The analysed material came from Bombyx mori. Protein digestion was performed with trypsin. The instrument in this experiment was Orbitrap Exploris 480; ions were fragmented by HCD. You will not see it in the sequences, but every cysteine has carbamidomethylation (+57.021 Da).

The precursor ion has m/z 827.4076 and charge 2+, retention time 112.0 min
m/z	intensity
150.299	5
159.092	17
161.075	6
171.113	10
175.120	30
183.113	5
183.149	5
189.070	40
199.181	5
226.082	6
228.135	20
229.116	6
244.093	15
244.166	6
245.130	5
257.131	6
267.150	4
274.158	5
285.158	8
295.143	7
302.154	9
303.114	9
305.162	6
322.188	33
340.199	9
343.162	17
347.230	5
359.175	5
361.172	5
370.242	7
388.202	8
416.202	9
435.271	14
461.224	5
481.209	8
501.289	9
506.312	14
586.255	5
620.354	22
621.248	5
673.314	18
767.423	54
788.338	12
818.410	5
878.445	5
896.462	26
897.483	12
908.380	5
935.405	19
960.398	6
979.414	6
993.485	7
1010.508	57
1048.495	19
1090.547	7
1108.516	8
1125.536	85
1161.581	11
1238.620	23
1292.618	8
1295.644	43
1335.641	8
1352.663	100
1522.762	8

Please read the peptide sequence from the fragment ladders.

At charge 2+, a precursor m/z of 827.4076 gives a neutral mass of 1652.801 Da.

Stepping through the y ions from the C-terminus, beginning from water plus a proton (19.018):
y1 175.120: +156.102 = R
y2 322.188: +147.068 = F
y3 435.271: +113.083 = L/I
y4 506.312: +71.041 = A
y5 620.354: +114.042 = N
y6 767.423: +147.069 = F
y7 896.462: +129.039 = E
y8 1010.508: +114.046 = N
y9 1125.536: +115.028 = D
y10 1238.620: +113.084 = L/I
y11 1295.644: +57.024 = G
y12 1352.663: +57.019 = G
y14 1522.762: +170.099 = a gap that fits A + V, or G + L/I (order open)
Interval from the last y ion to the full peptide (MH+): 131.05 = M

Reading the b ions from the N-terminus, with a proton (1.007) as the start:
b2 189.070: +188.063 = a gap that fits G + M, or S + T (order open)
b3 302.154: +113.084 = L/I
b4 359.175: +57.021 = G
b5 416.202: +57.027 = G

Across the two ladders, b 189.070 to the complement of y 1522.762: 57.02 = G

The peptide that matches is MGIGGLDNEFNAIFR, with a calculated mass of 1652.798 Da. The mass differences alone cannot distinguish L from I.

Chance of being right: 99%
Explained peaks: 175.120 y1; 322.188 y2; 435.271 y3; 506.312 y4; 620.354 y5; 767.423 y6; 896.462 y7; 1010.508 y8; 1125.536 y9; 1238.620 y10; 1295.644 y11; 1352.663 y12; 1522.762 y14; 189.070 b2; 302.154 b3; 359.175 b4; 416.202 b5; 305.162 y2-NH3; 993.485 y8-NH3; 1108.516 y9-NH3; 1335.641 y12-NH3; 161.075 a2; 274.158 a3; 388.202 a5; 818.410 p-H2O^2+; 171.113 internal GI; 226.082 internal NE-H2O; 228.135 internal GIG; 244.093 internal NE; 285.158 internal GIGG; 343.162 internal LDN